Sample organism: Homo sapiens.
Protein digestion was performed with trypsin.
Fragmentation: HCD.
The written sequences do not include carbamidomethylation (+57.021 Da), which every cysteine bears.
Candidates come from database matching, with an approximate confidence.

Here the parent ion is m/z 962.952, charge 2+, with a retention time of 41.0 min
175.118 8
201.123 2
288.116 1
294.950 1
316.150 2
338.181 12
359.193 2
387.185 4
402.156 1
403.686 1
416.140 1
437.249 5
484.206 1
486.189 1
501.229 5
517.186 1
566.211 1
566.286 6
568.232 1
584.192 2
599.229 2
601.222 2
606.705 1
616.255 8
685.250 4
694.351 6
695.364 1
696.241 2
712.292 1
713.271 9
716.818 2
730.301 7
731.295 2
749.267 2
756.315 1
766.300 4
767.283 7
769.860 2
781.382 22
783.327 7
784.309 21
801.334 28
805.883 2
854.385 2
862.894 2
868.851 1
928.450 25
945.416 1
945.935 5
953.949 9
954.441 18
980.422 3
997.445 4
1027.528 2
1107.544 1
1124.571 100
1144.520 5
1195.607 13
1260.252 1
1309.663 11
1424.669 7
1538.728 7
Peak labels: y1 +R = 175.118; y2 +Y = 338.181; y3 +V = 437.249; y4 +E = 566.286; y5 +Q = 694.351; y6 +S = 781.382; y7 +F = 928.450; y8 +V = 1027.528; y9 +P = 1124.571; y10 +A = 1195.607; y11 +N = 1309.663; y12 +D = 1424.669; y13 +N = 1538.728; y13(2+) = 769.860; y15(2+) +DA = 862.894; b2 +VT = 201.123; b3 +D = 316.150; b4 +A = 387.185; b5 +N = 501.229; b6 +D = 616.255; b7 +N = 730.301; b8 +A = 801.334; b10 +PV = 997.445; b11 +F = 1144.520; y9-17 = 1107.544; y15-17(2+) = 854.385; b5-17 = 484.206; b6-17 = 599.229; b7-18 = 712.292; b7-17 = 713.271; b8-18 = 783.327; b8-17 = 784.309; b10-17 = 980.422; a4 = 359.193; precursor-18(2+) = 953.949; precursor-17(2+) = 954.441; int(TDA) = 288.116; int(DAND) = 416.140
Peptide call: VTDANDNAPVFSQEVYR 0.99
Bonds covered: 15 of 16
Source protein: Protocadherin gamma-B1 (PCDHGB1, Q9Y5G3)
Position in protein: 229-245
Taxon: Homo sapiens
Stretches of unproven order: V1-T2